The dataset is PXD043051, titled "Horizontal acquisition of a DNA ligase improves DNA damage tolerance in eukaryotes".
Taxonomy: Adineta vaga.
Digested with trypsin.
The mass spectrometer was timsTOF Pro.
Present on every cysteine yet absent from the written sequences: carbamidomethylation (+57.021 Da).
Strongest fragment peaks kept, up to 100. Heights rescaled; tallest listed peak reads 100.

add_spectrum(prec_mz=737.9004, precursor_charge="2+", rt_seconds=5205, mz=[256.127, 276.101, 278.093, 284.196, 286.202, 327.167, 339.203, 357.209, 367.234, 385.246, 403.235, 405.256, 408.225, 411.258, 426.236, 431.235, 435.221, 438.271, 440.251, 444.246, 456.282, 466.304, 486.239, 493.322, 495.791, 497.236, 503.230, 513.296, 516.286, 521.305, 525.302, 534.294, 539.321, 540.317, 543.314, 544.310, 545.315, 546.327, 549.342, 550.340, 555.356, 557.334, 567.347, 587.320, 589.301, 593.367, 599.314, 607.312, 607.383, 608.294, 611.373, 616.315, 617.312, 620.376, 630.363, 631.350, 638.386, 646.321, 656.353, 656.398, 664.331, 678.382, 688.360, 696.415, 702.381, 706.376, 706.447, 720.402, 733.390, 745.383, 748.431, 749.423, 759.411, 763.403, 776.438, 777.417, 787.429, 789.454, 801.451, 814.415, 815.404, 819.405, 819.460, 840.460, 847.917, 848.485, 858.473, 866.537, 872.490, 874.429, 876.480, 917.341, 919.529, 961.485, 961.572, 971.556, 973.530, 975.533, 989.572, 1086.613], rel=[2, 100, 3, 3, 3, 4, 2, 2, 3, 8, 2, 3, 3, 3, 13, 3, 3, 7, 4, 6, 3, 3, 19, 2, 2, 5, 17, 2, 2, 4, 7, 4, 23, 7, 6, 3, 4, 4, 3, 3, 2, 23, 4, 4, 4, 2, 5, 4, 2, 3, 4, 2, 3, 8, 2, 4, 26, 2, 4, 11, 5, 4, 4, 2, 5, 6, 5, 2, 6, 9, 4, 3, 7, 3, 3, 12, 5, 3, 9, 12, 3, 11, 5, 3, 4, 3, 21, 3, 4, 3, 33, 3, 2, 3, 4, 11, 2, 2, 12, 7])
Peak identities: 276.101 [y2+ +PC], 486.239 [y4+ +PI], 599.314 [y5+ +I], 656.353 [y6+ +G], 819.405 [y7+ +Y], 284.196 [b3+ +VIA], 385.246 [b4+ +T], 456.282 [b5+ +A], 557.334 [b6+ +T], 656.398 [b7+ +V], 819.460 [b8+ +Y], 876.480 [b9+ +G], 989.572 [b10+ +I], 1086.613 [b11+ +P], 367.234 [b4-H2O+], 438.271 [b5-H2O+], 539.321 [b6-H2O+], 638.386 [b7-H2O+], 801.451 [b8-H2O+], 858.473 [b9-H2O+], 971.556 [b10-H2O+], 848.485 [a9+], 961.572 [a10+], 435.221 [int ATVY]
Peptide candidates: {"VIATATVYGIPIPC": "near certain"}
Modified residues: only the fixed ones
Chemical formula: C68H111N15O19S
Theoretical neutral mass: 1473.7901 Da
Precursor mass error: -2.6 ppm
Intensity explained: 53%
Cleavages seen: 10 of 13
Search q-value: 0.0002
Measured neutral mass: 1473.786 Da
Specificity: one end was not made by the enzyme
Residues whose order the peaks leave open: V1-A3, P13-C14